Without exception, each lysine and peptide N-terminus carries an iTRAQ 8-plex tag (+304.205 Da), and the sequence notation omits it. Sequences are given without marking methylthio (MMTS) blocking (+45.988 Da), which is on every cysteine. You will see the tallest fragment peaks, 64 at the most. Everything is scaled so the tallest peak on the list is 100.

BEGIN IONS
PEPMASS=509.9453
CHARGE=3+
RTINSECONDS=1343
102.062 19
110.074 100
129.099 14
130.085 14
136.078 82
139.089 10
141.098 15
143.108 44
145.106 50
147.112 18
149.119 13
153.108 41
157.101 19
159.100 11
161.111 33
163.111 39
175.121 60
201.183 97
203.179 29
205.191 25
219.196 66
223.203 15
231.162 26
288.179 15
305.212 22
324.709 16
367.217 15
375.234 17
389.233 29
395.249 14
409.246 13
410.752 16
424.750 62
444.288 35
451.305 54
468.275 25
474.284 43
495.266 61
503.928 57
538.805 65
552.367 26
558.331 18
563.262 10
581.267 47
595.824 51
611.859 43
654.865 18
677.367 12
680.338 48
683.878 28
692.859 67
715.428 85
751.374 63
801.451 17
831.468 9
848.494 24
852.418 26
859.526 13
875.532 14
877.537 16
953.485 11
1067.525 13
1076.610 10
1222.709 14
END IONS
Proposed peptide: RNTTAVENYR (confidence 0.99)
PTMs: only the fixed ones; Error: +2.1 ppm; Protein match: pyruvate decarboxylase (Lalb_Chr18g0059191, A0A6A4P851); Position in protein: 350-359; Neutral mass: 1526.814 Da; Order not fixed by the main ion series: none
Fragment ions: 175.121 y1, 581.267 y4, 680.338 y5, 751.374 y6, 852.418 y7, 953.485 y8, 1067.525 y9, 231.162 b1^2+, 288.179 b2^2+, 389.233 b4^2+, 848.494 b5, 424.750 b5^2+, 474.284 b6^2+, 1076.610 b7, 538.805 b7^2+, 595.824 b8^2+, 677.367 b9^2+, 563.262 y4-H2O, 558.331 b2-NH3, 831.468 b5-NH3, 136.078 imm Y, 305.212 cleaved tag

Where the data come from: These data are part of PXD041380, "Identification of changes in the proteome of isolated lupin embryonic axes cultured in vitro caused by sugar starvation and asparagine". The study covers Lupinus albus and Lupinus mutabilis. Axes ground in liquid nitrogen, Tris buffer extraction, TCA/acetone precipitation, FASP digestion, iTRAQ 8plex labelling, pooled, high-pH reversed-phase fractionation (25 fractions), LC-MS/MS on Q Exactive. Digestion enzyme: trypsin. Which instrument? Q Exactive.